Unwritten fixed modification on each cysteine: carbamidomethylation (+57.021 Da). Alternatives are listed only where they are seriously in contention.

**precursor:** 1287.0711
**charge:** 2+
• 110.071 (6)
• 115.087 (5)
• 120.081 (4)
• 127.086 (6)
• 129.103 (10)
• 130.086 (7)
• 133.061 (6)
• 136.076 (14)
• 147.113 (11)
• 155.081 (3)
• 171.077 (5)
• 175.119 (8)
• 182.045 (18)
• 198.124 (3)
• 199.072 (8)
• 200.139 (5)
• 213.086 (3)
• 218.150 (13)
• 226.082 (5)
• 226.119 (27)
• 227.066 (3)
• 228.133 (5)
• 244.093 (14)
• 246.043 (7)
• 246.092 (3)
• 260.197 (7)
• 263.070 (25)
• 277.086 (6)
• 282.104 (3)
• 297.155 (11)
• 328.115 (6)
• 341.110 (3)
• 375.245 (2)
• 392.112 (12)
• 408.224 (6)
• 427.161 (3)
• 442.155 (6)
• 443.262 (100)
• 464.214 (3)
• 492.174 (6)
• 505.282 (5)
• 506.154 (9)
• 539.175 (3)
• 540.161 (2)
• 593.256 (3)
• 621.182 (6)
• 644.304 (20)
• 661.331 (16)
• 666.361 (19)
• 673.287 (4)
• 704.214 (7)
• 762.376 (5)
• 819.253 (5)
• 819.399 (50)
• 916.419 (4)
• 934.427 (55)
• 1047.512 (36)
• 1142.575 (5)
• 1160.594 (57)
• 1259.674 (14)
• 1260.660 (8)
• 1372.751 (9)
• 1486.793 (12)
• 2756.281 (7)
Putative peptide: DM(+15.99)ENDTDSYNLVLIDGTW(+31.99)PQAK (prob. 0.90)
Modified residues: oxidation on M2 and dioxidation on W18
Elemental formula: C109H165N27O43S
Precursor error: +0.0 ppm
Cleavages seen: 16 of 21
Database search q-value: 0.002
Stretches of unproven order: D1-M2, T6-Y9, P19-Q20
Fragment ions:
y4+	443.262
y10+	1160.594
y8+	934.427
y7+	819.399
y9+	1047.512
int PQ	226.119
b2+	263.070
y5-NH3+	644.304
y5+	661.331
imm Y	136.076
int EN	244.093
y11+	1259.674
y2+	218.150
b3+	392.112
y13+	1486.793
y1+	147.113
int PQA	297.155
y1-H2O+	129.103
y12+	1372.751
b4+	506.154
b2-CH4SO+	199.072
b6-H2O+	704.214
y1-NH3+	130.086
b5+	621.182
int M(+15.99)E	277.086
b4-CH4SO+	442.155
int DGTW(+31.99)	492.174
b3-CH4SO+	328.115
int NL	228.133
int EN-H2O	226.082
y6+	762.376
y10-H2O+	1142.575
y2-H2O+	200.139
b7-H2O+	819.253
y8-H2O+	916.419
int PQ-CO	198.124

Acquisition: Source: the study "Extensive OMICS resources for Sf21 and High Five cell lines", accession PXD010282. Species listed for the study: Spodoptera frugiperda and Trichoplusia ni. Experimental condition: strain: Sf21; material: cells; extract: tryptic peptides, high pH reversed-phase prefractionated; method: MaxQuant Andromeda peak list, HCD FTMS. Peptides were generated by digestion with trypsin. Where isotope peaks gave a fragment's charge, it was converted to its singly charged m/z.